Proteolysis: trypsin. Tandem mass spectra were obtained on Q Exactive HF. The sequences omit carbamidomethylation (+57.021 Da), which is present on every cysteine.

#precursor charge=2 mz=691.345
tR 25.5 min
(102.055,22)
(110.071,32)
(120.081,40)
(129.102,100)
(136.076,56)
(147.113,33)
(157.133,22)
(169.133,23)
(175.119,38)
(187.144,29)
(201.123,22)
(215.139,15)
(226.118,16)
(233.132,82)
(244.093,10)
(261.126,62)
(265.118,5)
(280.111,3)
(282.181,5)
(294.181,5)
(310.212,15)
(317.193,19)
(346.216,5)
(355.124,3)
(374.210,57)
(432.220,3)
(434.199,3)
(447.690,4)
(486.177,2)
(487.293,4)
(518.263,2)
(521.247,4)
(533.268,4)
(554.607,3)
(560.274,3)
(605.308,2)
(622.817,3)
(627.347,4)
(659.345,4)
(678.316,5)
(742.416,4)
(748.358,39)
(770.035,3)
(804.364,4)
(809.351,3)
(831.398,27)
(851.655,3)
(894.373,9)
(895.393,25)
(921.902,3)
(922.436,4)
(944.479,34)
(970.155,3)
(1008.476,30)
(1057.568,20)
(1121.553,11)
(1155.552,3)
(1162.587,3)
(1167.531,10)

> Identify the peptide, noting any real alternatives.
M[Oxidation]IILM[Oxidation]GSATDAAR
Confidence: 99%
Next best: none

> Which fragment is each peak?
| m/z | ion |
|---|---|
| 175.119 | y1+ |
| 233.132 | a2+ |
| 261.126 | b2+ |
| 310.212 | b3-CH4SO+ |
| 317.193 | y3+ |
| 346.216 | a3+ |
| 374.210 | b3+ |
| 432.220 | y4+ |
| 487.293 | b4+ |
| 533.268 | y5+ |
| 659.345 | precursor-CH4SO++ |
| 748.358 | y8+ |
| 831.398 | y9-CH4SO+ |
| 895.393 | y9+ |
| 944.479 | y10-CH4SO+ |
| 1008.476 | y10+ |
| 1057.568 | y11-CH4SO+ |
| 1121.553 | y11+ |

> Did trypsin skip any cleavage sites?
No site was missed.

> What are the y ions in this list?
y1, y3, y4, y5, y8, y9, y10 and y11.

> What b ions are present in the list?
b2, b3 and b4.